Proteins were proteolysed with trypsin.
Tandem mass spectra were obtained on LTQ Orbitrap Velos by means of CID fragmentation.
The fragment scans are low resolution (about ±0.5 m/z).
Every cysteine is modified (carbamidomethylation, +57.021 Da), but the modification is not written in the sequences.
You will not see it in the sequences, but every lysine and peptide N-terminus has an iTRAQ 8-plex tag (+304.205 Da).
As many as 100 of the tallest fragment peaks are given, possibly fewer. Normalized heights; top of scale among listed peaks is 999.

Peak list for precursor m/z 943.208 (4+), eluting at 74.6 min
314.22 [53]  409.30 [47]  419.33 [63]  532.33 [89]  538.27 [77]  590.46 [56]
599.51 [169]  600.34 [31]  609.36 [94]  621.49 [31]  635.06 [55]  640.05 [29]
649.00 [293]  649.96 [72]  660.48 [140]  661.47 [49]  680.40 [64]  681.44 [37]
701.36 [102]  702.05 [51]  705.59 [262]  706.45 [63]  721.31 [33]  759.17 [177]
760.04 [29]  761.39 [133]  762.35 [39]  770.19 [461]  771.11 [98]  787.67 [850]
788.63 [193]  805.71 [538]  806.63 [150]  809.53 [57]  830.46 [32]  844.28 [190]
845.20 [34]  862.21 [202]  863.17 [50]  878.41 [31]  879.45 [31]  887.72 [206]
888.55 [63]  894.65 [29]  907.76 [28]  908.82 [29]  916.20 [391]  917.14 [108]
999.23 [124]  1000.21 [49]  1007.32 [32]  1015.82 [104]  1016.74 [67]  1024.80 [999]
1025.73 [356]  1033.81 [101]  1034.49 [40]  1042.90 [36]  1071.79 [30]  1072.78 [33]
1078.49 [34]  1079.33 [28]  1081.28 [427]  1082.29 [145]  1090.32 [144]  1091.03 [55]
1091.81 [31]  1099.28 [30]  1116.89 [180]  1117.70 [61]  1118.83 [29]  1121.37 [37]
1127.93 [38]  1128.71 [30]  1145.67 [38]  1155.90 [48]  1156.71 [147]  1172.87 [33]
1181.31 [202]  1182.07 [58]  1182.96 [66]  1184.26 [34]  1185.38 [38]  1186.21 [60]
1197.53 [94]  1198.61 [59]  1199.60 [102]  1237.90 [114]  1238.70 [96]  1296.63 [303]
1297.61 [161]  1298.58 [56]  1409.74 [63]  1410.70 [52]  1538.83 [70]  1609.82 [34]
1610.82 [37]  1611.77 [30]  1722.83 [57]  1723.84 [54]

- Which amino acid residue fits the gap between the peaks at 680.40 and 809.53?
  Here the gap is 129.13, a match for glutamate (E) with its residue mass of 129.04.

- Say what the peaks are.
  409.30: y3, 538.27: y4, 609.36: y5, 680.40: y6, 809.53: y7, 701.36: y9++, 759.17: y10++, 844.28: y12++, 887.72: y13++, 916.20: y14++, 1024.80: y16++, 1081.28: y17++, 1116.89: y18++, 1181.31: y19++, 1237.90: y20++, 419.33: b1, 532.33: b2, 660.48: b3, 761.39: b4, 1197.53: b7, 599.51: b7++, 1296.63: b8, 649.00: b8++, 1409.74: b9, 705.59: b9++, 1538.83: b10, 770.19: b10++, 1609.82: b11, 805.71: b11++, 1722.83: b12, 862.21: b12++, 999.23: b15++, 1099.28: b17++, 1033.81: b16-H2O++, 1090.32: b17-H2O++, 787.67: y11++ or y19+++, 661.47: b3 isotope, 762.35: b4 isotope, 1198.61: b7 isotope, 1297.61: b8 isotope, 1410.70: b9 isotope, 1723.84: b12 isotope

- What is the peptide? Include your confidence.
  1. NLQTCM[+15.9949]EVLEALCGGSLGDCKEAAEAYR: high

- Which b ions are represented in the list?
  b1, b2, b3, b4, b7, b8, b9, b10, b11, b12, b15 and b17.

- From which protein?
  N(alpha)-acetyltransferase 15, NatA auxiliary subunit (Naa15, D3ZD89, Rattus norvegicus), residues 797 to 824 (shared; other genes: 1).

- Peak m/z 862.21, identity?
  m/z 862.21 is labelled b12++, which refers to the first 12 residues (NLQTCMEVLEAL), charge 2+.

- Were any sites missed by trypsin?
  Yes; the enzyme missed 1, after K21.